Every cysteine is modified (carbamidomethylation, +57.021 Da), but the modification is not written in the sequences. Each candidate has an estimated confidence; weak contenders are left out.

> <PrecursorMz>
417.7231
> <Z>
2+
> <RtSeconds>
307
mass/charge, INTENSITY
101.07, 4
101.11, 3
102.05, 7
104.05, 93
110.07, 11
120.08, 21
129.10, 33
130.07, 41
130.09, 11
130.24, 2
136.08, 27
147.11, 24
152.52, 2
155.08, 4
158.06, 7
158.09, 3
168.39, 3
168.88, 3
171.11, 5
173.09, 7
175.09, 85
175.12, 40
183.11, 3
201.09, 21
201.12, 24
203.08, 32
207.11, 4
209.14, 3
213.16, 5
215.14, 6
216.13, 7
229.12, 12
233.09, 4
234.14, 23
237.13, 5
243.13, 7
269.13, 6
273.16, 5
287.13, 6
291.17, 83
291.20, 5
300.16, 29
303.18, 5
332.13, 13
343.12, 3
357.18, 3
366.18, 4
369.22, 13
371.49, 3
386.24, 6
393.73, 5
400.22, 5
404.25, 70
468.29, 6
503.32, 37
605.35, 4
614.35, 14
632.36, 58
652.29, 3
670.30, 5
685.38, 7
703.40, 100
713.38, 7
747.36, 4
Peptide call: MAEVIGSK
Posterior probability: 99%
Modifications: none; Calculated monoisotopic mass: 833.4317 Da; Explained intensity: 74%; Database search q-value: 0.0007; Observed mass: 833.432 Da; Order taken from the database: none
Fragment matches: 703.40 y7 | 104.05 imm(M) | 175.09 a2 | 291.17 y3 | 404.25 y4 | 632.36 y6 | 503.32 y5 | 129.10 y1-H2O | 203.08 b2 | 300.16 int AEV | 147.11 y1 | 201.12 int EV-CO | 234.14 y2 | 201.09 int AE | 614.35 y6-H2O | 332.13 b3 | 229.12 int EV | 130.09 y1-NH3 | 102.05 imm(E) | 216.13 y2-H2O | 685.38 y7-H2O | 173.09 int AE-CO | 386.24 y4-H2O | 273.16 y3-H2O | 171.11 int IG | 213.16 int VI | 101.11 imm(K)

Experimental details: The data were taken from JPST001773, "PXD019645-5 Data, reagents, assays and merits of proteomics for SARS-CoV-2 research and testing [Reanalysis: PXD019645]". Protease: trypsin. The spectra were recorded on Orbitrap Fusion Lumos.